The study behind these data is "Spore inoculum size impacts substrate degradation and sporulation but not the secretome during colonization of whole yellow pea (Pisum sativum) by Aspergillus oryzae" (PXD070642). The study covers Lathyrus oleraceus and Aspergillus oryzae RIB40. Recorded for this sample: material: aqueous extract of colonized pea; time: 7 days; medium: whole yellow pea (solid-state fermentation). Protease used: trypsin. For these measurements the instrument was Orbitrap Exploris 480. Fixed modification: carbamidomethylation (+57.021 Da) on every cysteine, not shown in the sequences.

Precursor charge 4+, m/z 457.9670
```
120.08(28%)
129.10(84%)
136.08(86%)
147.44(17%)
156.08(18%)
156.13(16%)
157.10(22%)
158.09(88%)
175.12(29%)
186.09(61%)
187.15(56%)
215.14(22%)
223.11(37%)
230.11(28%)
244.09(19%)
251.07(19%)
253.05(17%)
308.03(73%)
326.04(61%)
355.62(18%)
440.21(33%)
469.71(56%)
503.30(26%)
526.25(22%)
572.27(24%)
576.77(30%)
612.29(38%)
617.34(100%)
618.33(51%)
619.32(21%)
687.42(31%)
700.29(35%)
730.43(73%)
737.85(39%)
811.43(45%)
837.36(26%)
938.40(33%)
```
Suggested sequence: AQGVSYATLTHNCHNR
Probability correct: 90%
PTMs: only the fixed ones
Monoisotopic mass: 1827.8435 Da
Precursor error: -2.5 ppm
From protein: Dipeptidase (AO090023000428, Q2UHJ0)
Residues: 142-157
Peak annotations: 158.09 [y1-17] | 136.08 [immonium Y] | 469.71 [y7(2+)] | 612.29 [y10(2+)] | 700.29 [y5] | 938.40 [y7] | 440.21 [y15(4+)] | 576.77 [y9(2+)] | 175.12 [y1] | 837.36 [y6] | 526.25 [y8(2+)]